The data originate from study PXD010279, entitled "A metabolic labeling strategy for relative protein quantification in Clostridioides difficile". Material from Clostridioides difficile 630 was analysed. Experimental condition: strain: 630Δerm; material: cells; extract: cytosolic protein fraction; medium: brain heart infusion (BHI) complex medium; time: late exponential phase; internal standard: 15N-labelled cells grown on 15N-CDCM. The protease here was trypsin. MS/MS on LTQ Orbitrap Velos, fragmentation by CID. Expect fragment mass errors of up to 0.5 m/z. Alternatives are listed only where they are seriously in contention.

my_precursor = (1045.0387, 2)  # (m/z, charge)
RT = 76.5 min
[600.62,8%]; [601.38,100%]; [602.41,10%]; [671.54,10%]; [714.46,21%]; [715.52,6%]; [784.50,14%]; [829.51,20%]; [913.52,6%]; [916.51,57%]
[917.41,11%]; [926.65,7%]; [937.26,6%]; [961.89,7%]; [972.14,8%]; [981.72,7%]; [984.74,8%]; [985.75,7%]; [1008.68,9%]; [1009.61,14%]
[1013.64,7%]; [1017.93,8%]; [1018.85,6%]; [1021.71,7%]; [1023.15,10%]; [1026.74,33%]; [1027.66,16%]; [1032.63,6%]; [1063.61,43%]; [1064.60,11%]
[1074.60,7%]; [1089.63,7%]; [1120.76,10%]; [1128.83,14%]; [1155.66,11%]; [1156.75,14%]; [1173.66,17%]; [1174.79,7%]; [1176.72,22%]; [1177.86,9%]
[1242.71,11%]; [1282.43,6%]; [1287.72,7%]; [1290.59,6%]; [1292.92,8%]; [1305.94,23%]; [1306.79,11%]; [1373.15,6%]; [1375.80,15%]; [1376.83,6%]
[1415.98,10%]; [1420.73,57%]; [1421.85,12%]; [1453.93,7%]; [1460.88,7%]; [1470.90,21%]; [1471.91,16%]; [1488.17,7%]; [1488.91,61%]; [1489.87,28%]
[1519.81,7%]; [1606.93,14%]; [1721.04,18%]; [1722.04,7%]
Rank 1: VVGLNSVDELFSDIPEEVK, probability 0.99
Mods: none; Formula: C93H149N21O33; Theoretical neutral mass: 2088.0627 Da; Share of listed intensity explained: 76%; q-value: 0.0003; Residues whose order the peaks leave open: V1-L4, P15-K19
Fragment matches: y5 = 601.38 | y5 iso1 = 602.41 | y6 = 714.46 | y6 iso1 = 715.52 | b8 = 784.50 | y7 = 829.51 | b9 = 913.52 | y8 = 916.51 | y8 iso1 = 917.41 | b10-H2O = 1008.68 | b10-NH3 = 1009.61 | b10 = 1026.74 | b10 iso1 = 1027.66 | y9 = 1063.61 | y9 iso1 = 1064.60 | b11-H2O = 1155.66 | b11-NH3 = 1156.75 | b11 = 1173.66 | b11 iso1 = 1174.79 | y10 = 1176.72 | y10 iso1 = 1177.86 | b12-H2O = 1242.71 | y11-H2O = 1287.72 | b13 = 1375.80 | b13 iso1 = 1376.83 | y12 = 1420.73 | y12 iso1 = 1421.85 | a14 = 1460.88 | b14-H2O = 1470.90 | b14-H2O iso1 = 1471.91 | b14 = 1488.91 | b14 iso1 = 1489.87 | y13 = 1519.81 | y14 = 1606.93 | y15 = 1721.04 | y15 iso1 = 1722.04